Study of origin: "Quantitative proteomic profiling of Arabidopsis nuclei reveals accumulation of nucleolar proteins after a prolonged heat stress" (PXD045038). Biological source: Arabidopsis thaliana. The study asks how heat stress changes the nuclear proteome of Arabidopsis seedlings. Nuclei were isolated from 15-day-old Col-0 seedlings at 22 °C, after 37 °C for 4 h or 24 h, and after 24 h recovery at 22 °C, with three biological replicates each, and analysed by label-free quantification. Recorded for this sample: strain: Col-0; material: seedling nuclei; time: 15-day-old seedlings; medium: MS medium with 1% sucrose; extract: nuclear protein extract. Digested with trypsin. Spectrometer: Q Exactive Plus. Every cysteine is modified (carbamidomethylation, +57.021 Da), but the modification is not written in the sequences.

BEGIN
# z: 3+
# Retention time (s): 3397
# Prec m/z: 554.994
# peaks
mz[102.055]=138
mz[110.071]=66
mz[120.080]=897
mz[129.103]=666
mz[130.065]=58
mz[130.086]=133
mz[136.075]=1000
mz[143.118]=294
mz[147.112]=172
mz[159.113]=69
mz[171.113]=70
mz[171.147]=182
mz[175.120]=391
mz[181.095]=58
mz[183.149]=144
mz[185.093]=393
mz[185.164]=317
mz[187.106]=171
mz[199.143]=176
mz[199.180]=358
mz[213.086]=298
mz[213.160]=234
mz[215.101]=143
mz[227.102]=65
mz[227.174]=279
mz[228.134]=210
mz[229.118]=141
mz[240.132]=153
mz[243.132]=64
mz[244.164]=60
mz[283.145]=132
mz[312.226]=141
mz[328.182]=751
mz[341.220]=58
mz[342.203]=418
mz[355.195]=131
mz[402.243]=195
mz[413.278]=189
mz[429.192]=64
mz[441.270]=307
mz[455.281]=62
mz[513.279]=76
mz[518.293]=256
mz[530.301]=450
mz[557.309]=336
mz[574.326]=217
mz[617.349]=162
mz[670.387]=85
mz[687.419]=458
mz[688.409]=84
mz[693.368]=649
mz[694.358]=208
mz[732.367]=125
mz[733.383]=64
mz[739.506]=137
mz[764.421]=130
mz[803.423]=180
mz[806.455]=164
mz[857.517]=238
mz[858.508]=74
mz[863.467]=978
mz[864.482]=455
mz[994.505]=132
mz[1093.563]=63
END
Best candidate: KFALNLLGLYQNIR
Probability correct: 99%
PTMs: none | Explained intensity: 39% | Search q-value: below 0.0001
Peak identities: 136.08 imm Y, 863.47 y7, 120.08 imm F, 693.37 y5, 687.42 b6, 530.30 y4, 175.12 y1, 557.31 b5-NH3, 857.52 b8, 574.33 b5, 402.24 y3, 806.46 y6, 670.39 b6-NH3, 513.28 y4-NH3